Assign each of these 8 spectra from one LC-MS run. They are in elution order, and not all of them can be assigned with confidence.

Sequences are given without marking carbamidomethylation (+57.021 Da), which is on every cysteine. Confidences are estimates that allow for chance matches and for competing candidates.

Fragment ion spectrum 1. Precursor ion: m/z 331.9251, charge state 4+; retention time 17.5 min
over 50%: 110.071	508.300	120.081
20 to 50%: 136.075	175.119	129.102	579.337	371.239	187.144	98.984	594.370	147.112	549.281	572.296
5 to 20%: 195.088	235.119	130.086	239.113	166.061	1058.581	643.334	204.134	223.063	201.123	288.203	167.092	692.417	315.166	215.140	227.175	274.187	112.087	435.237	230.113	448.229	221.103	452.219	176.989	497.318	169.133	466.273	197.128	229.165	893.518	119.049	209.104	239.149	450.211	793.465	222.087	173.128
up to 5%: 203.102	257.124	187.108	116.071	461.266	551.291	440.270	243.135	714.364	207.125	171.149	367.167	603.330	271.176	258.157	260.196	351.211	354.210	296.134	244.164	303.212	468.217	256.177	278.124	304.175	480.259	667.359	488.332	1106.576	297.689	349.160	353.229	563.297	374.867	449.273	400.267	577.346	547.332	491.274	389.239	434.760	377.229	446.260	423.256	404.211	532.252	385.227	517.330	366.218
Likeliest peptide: TTHGATLAHM(+15.99)IR (confident)
Bonds covered: 7 of 11
Marked peaks: y1 = 175.12, y2 = 288.20, y3 = 435.24, y4 = 572.30, y5 = 643.33, y10^3+ = 374.87, b2 = 203.10, b5 = 468.22, y2-17 = 271.18, y3-64 = 371.24, y4-64 = 508.30, y5-64 = 579.34, y6-64 = 692.42, y7-64 = 793.47, y10-64 = 1058.58, b5-18 = 450.21, immonium H = 110.07, immonium R-17 = 112.09

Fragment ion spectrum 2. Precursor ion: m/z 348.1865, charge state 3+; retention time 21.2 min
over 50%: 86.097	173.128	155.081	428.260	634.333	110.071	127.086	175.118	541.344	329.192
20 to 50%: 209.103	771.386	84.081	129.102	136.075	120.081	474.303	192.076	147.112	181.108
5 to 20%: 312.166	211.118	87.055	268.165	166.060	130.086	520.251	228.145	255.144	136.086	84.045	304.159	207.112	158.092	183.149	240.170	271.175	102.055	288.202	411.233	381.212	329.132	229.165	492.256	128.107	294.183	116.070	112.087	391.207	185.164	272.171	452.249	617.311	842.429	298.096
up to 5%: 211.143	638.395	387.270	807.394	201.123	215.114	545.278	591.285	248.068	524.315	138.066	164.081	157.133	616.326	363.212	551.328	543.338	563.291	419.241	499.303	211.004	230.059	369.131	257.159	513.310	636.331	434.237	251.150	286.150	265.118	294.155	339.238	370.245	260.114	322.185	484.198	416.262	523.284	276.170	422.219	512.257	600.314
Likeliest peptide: SLAHCSVIR (confident)
Bonds covered: 7 of 8
Marked peaks: y1 = 175.12, y2 = 288.20, y3 = 387.27, y4 = 474.30, y5 = 634.33, y6 = 771.39, y7 = 842.43, b2 = 201.12, y1-17 = 158.09, y2-17 = 271.18, y3-17 = 370.25, y5-18 = 616.33, y5-17 = 617.31, b4-18 = 391.21, a2 = 173.13, int LAH = 322.19, int AHC = 369.13, int HCSV = 484.20, immonium L/I = 86.10, immonium H = 110.07, immonium R-17 = 112.09
Looks chimeric with: GPLVGPR (2+, m/z 348.21): b2 = 155.08, b3 = 268.17, y2 = 272.17, y3 = 329.19, y4 = 428.26, y5 = 541.34, y6 = 638.40

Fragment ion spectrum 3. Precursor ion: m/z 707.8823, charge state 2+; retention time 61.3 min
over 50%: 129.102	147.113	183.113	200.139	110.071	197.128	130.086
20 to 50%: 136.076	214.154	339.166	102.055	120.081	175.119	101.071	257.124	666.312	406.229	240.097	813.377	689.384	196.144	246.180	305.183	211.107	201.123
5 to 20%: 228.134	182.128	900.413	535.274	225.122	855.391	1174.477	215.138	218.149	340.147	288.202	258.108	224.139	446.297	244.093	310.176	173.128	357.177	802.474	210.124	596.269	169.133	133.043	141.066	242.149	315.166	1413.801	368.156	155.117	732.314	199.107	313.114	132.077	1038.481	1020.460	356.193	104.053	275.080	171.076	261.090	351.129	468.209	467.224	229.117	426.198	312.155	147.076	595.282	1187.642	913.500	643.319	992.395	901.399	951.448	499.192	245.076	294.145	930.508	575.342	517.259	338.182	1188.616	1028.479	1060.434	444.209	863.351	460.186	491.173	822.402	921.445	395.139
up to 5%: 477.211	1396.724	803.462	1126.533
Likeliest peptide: QVEQQLNESLVK (confident)
Bonds covered: 8 of 11
Marked peaks: y1 = 147.11, y2 = 246.18, y4 = 446.30, y5 = 575.34, y6 = 689.38, y7 = 802.47, y10 = 1187.64, b2 = 228.13, b3 = 357.18, y1-18 = 129.10, y1-17 = 130.09, y8-17 = 913.50, b2-18 = 210.12, b2-17 = 211.11, b3-18 = 339.17, b3-17 = 340.15, b4-18 = 467.22, b4-17 = 468.21, b5-18 = 595.28, b5-17 = 596.27, b7-18 = 822.40, b8-18 = 951.45, b9-18 = 1038.48, a1 = 101.07, a2 = 200.14, int QLN = 356.19, int LNES = 444.21, immonium E = 102.06

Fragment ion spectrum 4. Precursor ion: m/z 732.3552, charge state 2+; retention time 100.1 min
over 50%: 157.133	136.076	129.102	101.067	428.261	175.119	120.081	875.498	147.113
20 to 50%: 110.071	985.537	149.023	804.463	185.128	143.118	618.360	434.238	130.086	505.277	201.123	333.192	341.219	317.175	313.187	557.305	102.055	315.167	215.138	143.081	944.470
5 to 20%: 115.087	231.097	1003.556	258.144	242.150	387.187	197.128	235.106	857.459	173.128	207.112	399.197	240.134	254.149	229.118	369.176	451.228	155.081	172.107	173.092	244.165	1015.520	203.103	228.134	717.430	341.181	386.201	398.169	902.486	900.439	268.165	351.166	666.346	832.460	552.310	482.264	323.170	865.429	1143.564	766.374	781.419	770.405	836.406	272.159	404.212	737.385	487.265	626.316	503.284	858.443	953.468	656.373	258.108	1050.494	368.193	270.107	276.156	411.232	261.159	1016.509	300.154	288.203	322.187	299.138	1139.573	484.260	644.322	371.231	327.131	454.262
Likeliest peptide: GITEYYAYVQEK (confident)
Bonds covered: 8 of 11
Marked peaks: y1 = 147.11, y2 = 276.16, y3 = 404.21, y4 = 503.28, y5 = 666.35, y6 = 737.39, y7 = 900.44, b3 = 272.16, y1-18 = 129.10, y1-17 = 130.09, y2-18 = 258.14, y3-18 = 386.20, y3-17 = 387.19, b3-18 = 254.15, a2 = 143.12, a3 = 244.17, immonium E = 102.06, immonium Y = 136.08

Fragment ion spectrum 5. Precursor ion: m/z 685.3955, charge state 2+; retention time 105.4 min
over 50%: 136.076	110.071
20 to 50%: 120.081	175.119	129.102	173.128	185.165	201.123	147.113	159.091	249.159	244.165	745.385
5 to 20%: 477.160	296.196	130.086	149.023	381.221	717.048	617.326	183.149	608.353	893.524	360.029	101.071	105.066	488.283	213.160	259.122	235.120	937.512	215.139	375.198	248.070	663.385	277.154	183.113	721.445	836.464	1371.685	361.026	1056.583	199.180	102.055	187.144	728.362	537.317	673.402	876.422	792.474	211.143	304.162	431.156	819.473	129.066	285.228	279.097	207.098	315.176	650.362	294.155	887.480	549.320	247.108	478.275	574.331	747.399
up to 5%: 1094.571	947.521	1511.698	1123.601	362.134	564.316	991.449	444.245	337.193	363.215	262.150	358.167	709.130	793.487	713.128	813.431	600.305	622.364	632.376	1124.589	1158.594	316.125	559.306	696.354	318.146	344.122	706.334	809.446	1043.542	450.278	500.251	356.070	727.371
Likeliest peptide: LSLYTALAGVHPK (confident)
Bonds covered: 10 of 12
Marked peaks: y1 = 147.11, y2 = 244.17, y3 = 381.22, y5 = 537.32, y6 = 608.35, y7 = 721.45, y8 = 792.47, y9 = 893.52, y10 = 1056.58, b2 = 201.12, y1-18 = 129.10, y1-17 = 130.09, y3-18 = 363.22, b2-18 = 183.11, b3-18 = 296.20, a2 = 173.13, int GVH = 294.16, immonium H = 110.07, immonium Y = 136.08

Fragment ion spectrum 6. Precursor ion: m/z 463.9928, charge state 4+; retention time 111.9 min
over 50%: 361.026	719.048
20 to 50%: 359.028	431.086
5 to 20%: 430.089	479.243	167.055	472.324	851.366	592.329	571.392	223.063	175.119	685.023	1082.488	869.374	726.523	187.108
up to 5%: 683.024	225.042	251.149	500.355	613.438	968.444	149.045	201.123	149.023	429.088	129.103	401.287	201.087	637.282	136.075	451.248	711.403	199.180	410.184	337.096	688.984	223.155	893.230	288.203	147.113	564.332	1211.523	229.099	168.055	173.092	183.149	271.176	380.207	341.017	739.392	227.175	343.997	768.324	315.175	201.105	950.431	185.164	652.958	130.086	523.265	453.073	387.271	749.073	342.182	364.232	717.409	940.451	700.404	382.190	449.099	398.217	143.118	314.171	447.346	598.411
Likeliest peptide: MHRPDMTVNEAVALLR (probable)
Bonds covered: 11 of 15
Marked peaks: y1 = 175.12, y2 = 288.20, y3 = 401.29, y4 = 472.32, y5 = 571.39, b5 = 637.28, b6 = 768.32, b7 = 869.37, b8 = 968.44, b9 = 1082.49, b10 = 1211.52, y2-17 = 271.18, b7-18 = 851.37, b8-18 = 950.43, a8 = 940.45

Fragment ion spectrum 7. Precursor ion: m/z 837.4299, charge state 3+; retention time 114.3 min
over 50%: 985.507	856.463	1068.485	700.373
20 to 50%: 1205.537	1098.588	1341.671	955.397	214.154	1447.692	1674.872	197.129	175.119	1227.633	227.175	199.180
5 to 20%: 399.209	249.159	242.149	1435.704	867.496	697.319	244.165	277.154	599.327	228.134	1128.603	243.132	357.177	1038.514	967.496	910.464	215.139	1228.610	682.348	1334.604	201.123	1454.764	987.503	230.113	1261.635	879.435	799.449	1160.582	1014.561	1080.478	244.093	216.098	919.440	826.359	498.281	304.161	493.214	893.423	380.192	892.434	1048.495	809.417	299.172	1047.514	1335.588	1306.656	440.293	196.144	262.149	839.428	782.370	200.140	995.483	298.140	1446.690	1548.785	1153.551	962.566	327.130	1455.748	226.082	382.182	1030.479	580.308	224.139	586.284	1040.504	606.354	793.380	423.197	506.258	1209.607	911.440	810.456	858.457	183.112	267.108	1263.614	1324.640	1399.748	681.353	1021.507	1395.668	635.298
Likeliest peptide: QIIENTQTQLNEIEGVTTVHSR (confident)
Bonds covered: 14 of 21
Marked peaks: y1 = 175.12, y2 = 262.15, y3 = 399.21, y4 = 498.28, y5 = 599.33, y6 = 700.37, y7 = 799.45, y8 = 856.46, y9 = 985.51, y10 = 1098.59, y11 = 1227.63, y12 = 1341.67, y13 = 1454.76, b2 = 242.15, y3-17 = 382.18, y8-17 = 839.43, y9-18 = 967.50, y12-17 = 1324.64, b2-18 = 224.14, b5-18 = 580.31, b6-18 = 681.35, b6-17 = 682.35, b7-18 = 809.42, b8-18 = 910.46, b8-17 = 911.44, b9-18 = 1038.51, b12-17 = 1395.67, a2 = 214.15, int VT-18 = 183.11, int II-28 = 199.18, int LN-28 = 200.14, int VT = 201.12, int IE-28 = 215.14, int NT = 216.10, int EN-18 = 226.08, int II = 227.18, int LN = 228.13, int TQ = 230.11, int IE = 243.13, int EN = 244.09, int IEN = 357.18

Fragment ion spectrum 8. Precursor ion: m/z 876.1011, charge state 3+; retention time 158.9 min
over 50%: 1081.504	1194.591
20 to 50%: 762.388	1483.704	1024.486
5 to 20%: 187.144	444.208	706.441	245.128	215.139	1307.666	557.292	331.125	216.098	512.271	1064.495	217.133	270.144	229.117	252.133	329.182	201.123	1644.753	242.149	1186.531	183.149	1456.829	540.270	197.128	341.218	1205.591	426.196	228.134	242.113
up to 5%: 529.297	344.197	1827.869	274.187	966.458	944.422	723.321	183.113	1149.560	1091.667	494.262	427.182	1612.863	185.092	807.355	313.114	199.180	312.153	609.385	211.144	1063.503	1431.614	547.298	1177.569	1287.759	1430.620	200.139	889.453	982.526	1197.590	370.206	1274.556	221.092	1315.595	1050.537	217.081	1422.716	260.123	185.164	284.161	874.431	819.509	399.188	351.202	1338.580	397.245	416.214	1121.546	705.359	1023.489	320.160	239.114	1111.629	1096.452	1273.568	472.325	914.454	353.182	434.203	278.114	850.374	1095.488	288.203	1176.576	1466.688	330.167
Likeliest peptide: SQIIEVEDISSSISDNFMENIKK (possible)
Marked peaks: y8^2+ = 512.27, y16 = 1827.87, y20^2+ = 1149.56, b2 = 216.10, b3 = 329.18, b8 = 914.45, y9-17 = 1121.55, y21-17^2+ = 1197.59, b3-17 = 312.15

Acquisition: The sample under study is from Schistosoma mansoni. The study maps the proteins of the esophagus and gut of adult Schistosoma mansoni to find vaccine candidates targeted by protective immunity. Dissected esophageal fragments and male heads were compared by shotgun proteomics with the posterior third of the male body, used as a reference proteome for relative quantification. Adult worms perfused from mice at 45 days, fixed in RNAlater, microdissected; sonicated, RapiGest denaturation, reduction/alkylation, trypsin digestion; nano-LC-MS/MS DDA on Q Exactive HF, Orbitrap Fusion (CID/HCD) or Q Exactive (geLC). Experimental condition: material: male posterior third (back end); time: adult, 45 days after mouse infection; sex: male. Protease used: trypsin.